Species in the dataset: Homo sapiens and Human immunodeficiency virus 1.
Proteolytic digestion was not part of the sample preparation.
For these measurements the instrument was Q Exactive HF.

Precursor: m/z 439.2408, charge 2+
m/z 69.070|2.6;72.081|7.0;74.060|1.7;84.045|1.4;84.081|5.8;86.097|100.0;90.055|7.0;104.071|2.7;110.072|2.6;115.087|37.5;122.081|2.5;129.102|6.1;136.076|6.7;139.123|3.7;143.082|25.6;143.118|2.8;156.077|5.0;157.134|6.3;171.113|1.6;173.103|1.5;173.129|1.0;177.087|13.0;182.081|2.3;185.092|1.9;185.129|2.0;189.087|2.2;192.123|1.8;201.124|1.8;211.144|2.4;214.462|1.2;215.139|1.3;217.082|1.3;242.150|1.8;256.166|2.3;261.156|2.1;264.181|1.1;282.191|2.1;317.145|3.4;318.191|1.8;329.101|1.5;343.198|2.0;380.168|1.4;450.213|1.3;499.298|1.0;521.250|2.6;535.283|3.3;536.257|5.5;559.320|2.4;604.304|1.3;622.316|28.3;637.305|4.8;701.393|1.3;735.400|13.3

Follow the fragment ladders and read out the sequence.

Precursor at m/z 439.2408 and 2+, hence neutral mass 876.467 Da.

Beginning at water plus a proton (19.018), read the y ions from the C-terminus:
y1 90.055: +71.037 = A
y2 177.087: +87.032 = S
y(n) 535.283: +358.196 = an unresolved gap
y(n) 622.316: +87.033 = S
y(n) 735.400: +113.084 = L/I
Remaining mass between the last y ion and MH+: 142.07 = maybe A + A

b ions: N-terminus first, starting mass one proton (1.007):
b2 143.082: +142.075 = maybe A + A
b3 256.166: +113.084 = L/I
b4 343.198: +87.032 = S
b5 499.298: +156.100 = R
b7 701.393: +202.095 = a gap, perhaps A + M, or C + V, or T + T
The last b ion falls 158.07 short of MH+ minus water, which corresponds to a gap, perhaps A + S, or G + T

Result: <gap 142.075>LSR<gap 202.095>SA, incomplete where a mass is shown. Leu and Ile weigh the same, so both are written L.

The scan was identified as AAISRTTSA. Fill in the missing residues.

- AA: calculated 142.074, observed 142.075
- TT: calculated 202.095, observed 202.095
Its calculated mass is 876.466 Da, and the precursor gives 876.467.

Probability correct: 99%
Assigned peaks: 74.060 = immonium T | 86.097 = immonium L/I | 90.055 = y1 | 115.087 = a2 | 143.082 = b2 | 157.134 = int. AI-CO | 173.129 = int. IS-CO | 177.087 = y2 | 185.129 = int. AI | 189.087 = int. TS | 201.124 = int. IS | 256.166 = b3 | 343.198 = b4 | 499.298 = b5 | 535.283 = y5 | 604.304 = y6-H2O | 622.316 = y6 | 701.393 = b7 | 735.400 = y7